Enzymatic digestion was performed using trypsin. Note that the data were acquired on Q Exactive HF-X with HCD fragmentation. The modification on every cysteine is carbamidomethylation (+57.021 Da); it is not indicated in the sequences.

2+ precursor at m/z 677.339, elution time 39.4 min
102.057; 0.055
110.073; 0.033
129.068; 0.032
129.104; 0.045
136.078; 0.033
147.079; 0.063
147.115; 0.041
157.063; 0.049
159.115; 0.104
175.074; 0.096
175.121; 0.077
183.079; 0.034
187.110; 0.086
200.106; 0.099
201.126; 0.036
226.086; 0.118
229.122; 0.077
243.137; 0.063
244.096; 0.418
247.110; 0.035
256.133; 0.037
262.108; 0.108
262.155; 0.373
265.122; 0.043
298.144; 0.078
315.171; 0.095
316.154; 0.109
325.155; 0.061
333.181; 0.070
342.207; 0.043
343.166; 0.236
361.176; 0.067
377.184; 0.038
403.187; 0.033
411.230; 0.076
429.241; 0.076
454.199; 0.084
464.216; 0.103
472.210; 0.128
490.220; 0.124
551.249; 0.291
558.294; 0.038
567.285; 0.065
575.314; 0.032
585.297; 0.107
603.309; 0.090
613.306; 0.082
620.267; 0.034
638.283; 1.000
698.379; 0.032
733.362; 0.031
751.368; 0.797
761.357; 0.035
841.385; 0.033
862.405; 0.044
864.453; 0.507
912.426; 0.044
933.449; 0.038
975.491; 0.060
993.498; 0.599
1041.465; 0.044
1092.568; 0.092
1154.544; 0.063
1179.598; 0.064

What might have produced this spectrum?
SSSVELLSSSDSR [99%]

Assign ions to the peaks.
638.283 [y6] | 751.368 [y7] | 993.498 [y9] | 864.453 [y8] | 244.096 [b3-18] | 262.155 [y2] | 551.249 [y5] | 343.166 [b4-18] | 472.210 [b5-18] | 490.220 [b5] | 316.154 [int SVE] | 262.108 [b3] | 585.297 [b6-18] | 159.115 [int SV-28] | 464.216 [y4] | 175.074 [b2] | 1092.568 [y10] | 603.309 [b6] | 187.110 [int SV] | 298.144 [int SVE-18] | 229.122 [int VE] | 175.121 [y1] | 429.241 [int SVEL] | 333.181 [a4] | 361.176 [b4] | 1179.598 [y11] | 147.079 [a2] | 243.137 [int EL] | 975.491 [y9-18] | 102.057 [immonium E] | 157.063 [b2-18] | 342.207 [int VEL] | 377.184 [y3] | 201.126 [int LS] | 620.267 [y6-18] | 403.187 [int SSVE] | 698.379 [b7-18] | 575.314 [a6] | 733.362 [y7-18]

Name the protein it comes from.
Cell shape-determining protein MreC (mreC, A0A1D2KDT8, Brochothrix thermosphacta), residues 168 to 180.

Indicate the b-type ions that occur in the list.
b2, b3, b4, b5 and b6.